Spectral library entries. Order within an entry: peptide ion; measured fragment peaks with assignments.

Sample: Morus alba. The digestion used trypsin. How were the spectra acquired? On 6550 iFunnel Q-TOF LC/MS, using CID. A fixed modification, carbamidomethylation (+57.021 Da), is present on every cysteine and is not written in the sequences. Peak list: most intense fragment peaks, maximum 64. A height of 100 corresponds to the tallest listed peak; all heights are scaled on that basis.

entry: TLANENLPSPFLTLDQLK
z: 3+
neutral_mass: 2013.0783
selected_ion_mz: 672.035
#m/z  I  ion
70.065  100  imm(P)
72.080  10
86.096  87  imm(L/I)
118.973  20
129.100  15  y1-18
185.090  29  internal-PS
187.142  47  a2
197.125  12  b2-18
201.118  20
215.137  28  b2
217.131  19  internal-PF-28
227.141  12
245.091  14
245.125  26  internal-PF
286.173  23  b3
287.126  11
320.168  14
322.173  11
373.187  13
395.187  12
403.693  23
415.749  12  y7(2+)
416.253  15
436.267  16
471.229  17
484.226  13
496.262  12
503.281  56  y4
528.421  13
536.259  20
536.742  11
537.810  69  y9(2+)
542.256  20
544.322  11
550.832  12
554.259  11
564.338  18
576.892  16
594.560  15
595.314  17
596.962  21
611.695  18
616.359  12  y5
627.287  12
629.846  22  y11(2+)
630.357  17
645.981  20
657.420  12
670.346  15
717.409  42  y6
739.380  18
743.269  21
756.388  20  b7
804.861  12
830.498  21  y7
884.894  12
891.957  12  y16-17(2+)
900.997  20
922.471  13  b9-18
940.474  13  b9
977.579  15  y8
1074.621  25  y9
1162.637  14
1258.717  20  y11
Certainty: 99%